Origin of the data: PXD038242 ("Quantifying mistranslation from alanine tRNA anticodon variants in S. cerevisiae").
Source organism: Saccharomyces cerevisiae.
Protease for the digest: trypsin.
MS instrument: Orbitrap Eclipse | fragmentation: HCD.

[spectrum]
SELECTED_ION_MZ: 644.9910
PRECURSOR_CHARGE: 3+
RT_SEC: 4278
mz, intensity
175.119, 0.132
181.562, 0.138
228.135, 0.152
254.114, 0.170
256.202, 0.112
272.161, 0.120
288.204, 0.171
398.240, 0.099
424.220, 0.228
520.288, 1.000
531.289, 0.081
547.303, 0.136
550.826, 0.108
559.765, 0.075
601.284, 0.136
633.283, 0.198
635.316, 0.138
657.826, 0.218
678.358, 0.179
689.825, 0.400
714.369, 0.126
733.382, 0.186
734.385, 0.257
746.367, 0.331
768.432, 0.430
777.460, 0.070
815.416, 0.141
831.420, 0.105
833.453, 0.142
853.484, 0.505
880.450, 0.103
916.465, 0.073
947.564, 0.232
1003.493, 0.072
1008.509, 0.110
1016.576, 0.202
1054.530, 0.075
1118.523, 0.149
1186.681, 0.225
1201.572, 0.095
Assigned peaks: 175.119 (y1), 254.114 (b3-H2O), 288.204 (y2), 424.220 (b4-H2O), 531.289 (y4), 601.284 (y10-CH4SO²⁺), 633.283 (y10²⁺), 657.826 (y11-CH4SO²⁺), 678.358 (y5), 689.825 (y11²⁺), 714.369 (y12-CH4SO²⁺), 746.367 (y12²⁺), 815.416 (y6), 831.420 (y13²⁺), 916.465 (y7), 1003.493 (y8)
Candidate sequences: {"[+42.0106]-GATK[+42.0106]ILM[+15.9949]DSTHFNEIR": 0.99}
Modified residues: acetylation on the N-terminus, acetylation on K4 and oxidation on M7; Elemental formula: C83H133N23O28S; Error: +5.2 ppm; Explained intensity: 36%; Bond coverage: 11 of 15; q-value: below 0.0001; Residues whose order the peaks leave open: G1-T3, M7-D8, N13-E14